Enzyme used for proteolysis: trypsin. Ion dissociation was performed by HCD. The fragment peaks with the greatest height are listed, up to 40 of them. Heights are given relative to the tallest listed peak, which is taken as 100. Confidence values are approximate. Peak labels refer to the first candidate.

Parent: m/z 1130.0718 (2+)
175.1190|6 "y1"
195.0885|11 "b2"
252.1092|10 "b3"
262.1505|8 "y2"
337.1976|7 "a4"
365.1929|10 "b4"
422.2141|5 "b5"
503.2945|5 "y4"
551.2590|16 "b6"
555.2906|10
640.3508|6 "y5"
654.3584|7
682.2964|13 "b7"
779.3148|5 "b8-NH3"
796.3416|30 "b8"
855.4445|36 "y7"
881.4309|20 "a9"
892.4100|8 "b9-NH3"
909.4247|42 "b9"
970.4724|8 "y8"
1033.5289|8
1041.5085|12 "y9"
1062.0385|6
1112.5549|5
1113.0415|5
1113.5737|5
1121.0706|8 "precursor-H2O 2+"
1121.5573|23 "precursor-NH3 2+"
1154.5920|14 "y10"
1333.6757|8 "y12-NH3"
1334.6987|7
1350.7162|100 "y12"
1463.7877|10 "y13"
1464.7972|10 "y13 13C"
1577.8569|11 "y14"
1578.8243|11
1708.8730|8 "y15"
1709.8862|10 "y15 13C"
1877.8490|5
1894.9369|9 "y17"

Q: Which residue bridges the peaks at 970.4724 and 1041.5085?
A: Taking the difference yields 71.0361, in agreement with alanine (A), residue mass 71.0371.

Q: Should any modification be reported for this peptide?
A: No, none to report.

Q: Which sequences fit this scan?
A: HGGLGEMNIPVLADTNHQISR
P(correct): 99%

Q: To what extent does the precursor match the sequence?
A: That is an error of +2.9 ppm, since the calculated m/z is 1130.0686.